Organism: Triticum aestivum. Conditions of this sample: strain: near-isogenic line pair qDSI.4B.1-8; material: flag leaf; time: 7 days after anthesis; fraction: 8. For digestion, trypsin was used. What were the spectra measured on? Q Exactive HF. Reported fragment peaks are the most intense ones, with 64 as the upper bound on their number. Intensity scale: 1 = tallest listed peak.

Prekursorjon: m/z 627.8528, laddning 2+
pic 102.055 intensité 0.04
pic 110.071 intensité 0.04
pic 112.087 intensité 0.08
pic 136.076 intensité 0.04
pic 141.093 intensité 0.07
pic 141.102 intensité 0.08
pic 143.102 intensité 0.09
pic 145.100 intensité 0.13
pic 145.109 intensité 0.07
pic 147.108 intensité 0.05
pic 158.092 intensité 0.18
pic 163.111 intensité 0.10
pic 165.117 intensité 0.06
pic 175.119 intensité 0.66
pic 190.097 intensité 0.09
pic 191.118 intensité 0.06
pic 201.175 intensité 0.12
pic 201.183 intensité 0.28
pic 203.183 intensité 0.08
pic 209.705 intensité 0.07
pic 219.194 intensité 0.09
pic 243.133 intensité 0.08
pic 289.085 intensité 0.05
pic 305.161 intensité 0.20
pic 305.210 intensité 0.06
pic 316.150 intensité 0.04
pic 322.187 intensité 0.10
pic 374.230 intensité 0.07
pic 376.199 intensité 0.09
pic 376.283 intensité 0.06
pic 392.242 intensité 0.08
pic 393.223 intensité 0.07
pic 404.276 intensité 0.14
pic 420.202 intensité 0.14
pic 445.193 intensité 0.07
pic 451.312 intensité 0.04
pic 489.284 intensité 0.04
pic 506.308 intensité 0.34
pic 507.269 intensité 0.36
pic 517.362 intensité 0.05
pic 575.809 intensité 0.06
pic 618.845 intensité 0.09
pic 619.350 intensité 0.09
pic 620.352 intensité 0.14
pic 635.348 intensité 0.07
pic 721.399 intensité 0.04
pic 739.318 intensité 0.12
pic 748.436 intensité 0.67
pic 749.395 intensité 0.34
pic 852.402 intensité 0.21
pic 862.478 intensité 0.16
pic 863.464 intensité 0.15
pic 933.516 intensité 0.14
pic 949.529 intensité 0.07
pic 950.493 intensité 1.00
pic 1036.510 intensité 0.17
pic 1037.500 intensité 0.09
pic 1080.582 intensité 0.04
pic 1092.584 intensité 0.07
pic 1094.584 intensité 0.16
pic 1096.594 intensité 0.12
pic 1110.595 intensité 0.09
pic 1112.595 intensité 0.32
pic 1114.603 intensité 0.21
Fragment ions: [(102.055, "imm. E"), (112.087, "imm. R-NH3"), (158.092, "y1-NH3"), (175.119, "y1"), (243.133, "internal LE"), (305.161, "y2-NH3"), (305.210, "cleaved tag"), (322.187, "y2"), (376.199, "y3-NH3"), (392.242, "b1"), (393.223, "y3"), (489.284, "y4-NH3"), (506.308, "y4"), (507.269, "b2"), (618.845, "prec-H2O^2+"), (619.350, "prec-H2O^2+ isotope"), (620.352, "b3"), (635.348, "y5"), (721.399, "a4"), (748.436, "y6"), (749.395, "b4"), (862.478, "b5"), (863.464, "y7"), (933.516, "b6"), (1080.582, "b7")]
Peptide matches: {"[iTRAQ8plex]-SDLELAFR": "99%"}
Modified residues: an iTRAQ 8-plex tag on the N-terminus
Monoisotopic mass: 1253.6923 Da
Explained intensity: 47%
Bond coverage: 7 of 7
Source protein: Peroxidase (CFC21_021764, A0A9R1J7N3)
Protein positions: 190-197